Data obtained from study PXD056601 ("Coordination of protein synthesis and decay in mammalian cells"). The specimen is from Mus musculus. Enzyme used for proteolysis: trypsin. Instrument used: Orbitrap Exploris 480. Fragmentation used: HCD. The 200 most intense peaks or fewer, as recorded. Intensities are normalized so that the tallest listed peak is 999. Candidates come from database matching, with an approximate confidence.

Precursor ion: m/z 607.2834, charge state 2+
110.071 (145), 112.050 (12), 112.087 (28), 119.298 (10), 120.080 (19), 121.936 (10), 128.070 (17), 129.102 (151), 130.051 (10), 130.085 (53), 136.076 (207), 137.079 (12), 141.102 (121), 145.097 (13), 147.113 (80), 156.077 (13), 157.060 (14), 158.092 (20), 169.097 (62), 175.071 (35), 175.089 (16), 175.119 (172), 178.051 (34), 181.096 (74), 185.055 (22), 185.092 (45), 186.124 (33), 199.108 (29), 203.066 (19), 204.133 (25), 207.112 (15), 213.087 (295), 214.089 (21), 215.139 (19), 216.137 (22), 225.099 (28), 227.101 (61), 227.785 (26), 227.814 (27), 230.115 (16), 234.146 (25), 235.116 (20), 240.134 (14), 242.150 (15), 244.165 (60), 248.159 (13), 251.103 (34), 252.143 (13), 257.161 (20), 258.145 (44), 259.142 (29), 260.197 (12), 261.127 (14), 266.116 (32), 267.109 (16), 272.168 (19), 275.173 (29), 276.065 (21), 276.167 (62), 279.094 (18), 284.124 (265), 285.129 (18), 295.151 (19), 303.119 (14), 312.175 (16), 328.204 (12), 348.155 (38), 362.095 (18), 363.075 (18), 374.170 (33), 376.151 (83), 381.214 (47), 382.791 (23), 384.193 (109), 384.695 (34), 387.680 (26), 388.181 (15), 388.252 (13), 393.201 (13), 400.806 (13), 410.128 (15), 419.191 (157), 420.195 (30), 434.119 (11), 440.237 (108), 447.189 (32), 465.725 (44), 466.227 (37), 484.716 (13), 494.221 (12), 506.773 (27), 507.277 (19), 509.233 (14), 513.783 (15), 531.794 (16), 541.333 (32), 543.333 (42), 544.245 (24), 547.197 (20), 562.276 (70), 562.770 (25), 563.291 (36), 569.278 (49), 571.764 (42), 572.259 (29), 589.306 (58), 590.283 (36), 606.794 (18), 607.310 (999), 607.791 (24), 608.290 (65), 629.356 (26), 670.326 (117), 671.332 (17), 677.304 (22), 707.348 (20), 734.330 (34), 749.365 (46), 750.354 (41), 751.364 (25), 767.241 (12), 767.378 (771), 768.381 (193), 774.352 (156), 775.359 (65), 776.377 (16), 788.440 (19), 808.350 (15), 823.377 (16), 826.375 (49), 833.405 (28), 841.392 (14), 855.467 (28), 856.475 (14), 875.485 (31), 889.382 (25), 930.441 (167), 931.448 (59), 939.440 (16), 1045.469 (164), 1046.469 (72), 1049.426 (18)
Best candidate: APDYPTEGAHR
Match probability: 99%
Not ruled out: none in contention
Calculated mass: 1212.5523 Da
Precursor error: -0.1 ppm
Backbone bonds with an ion: 9 of 10
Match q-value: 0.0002
Observed mass: 1212.552 Da
Order taken from the database: G8-A9
Annotated peaks:
y1	175.119
y2	312.175
y4	440.237
y5	569.278
y6	670.326
y7	767.378
y7^2	384.193
y8	930.441
y8^2	465.725
y9	1045.469
y10^2	571.764
b2	169.097
b3	284.124
b4	447.189
b5	544.245
y1-NH3	158.092
y2-NH3	295.151
y7-H2O	749.365
y7-NH3	750.354
b3-H2O	266.116
a2	141.102
a4	419.191
PT-H2O internal	181.096
PD-CO internal	185.092
PT internal	199.108
PD internal	213.087
PDY internal	376.151
immonium H	110.071
immonium R-NH3	112.087
immonium Y	136.076
immonium Y M+1	137.079
PD internal M+1	214.089
b3 M+1	285.129
y7^2 M+1	384.695
a4 M+1	420.195
y8^2 M+1	466.227
y6 M+1	671.332
y7-NH3 M+1	751.364
y7 M+1	768.381
y8 M+1	931.448
y9 M+1	1046.469